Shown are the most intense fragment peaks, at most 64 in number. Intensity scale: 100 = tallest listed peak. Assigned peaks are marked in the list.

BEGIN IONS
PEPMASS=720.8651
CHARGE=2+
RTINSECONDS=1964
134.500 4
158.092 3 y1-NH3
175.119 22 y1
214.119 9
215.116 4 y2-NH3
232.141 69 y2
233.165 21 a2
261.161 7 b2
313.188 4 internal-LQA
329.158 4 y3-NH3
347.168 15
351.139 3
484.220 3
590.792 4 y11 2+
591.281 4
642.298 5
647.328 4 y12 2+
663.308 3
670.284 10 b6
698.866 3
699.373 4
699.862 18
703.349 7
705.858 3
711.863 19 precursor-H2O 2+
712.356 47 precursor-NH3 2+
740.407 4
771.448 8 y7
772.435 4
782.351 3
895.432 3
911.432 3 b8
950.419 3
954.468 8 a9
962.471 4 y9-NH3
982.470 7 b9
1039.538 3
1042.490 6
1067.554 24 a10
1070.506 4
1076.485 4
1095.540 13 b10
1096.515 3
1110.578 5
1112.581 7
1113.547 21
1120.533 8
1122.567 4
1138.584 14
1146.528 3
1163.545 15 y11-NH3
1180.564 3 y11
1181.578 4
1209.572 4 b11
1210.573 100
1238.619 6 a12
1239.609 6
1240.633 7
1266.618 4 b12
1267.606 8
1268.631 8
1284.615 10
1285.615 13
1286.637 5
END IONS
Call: FLSNGELQAINGR with a sodium ion in place of a proton (+21.982 Da); the site is not settled
Assignment confidence: strong, 90%
Protein: C-phycocyanin alpha chain (cpcA, Q1XDA9)

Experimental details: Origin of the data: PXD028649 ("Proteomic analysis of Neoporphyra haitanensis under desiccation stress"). The analysed material came from Pyropia haitanensis. Experimental condition: material: thalli; treatment: desiccation to 5% relative water content. enzyme=trypsin. The mass spectrometer used was Orbitrap Fusion Lumos, with HCD as the fragmentation method.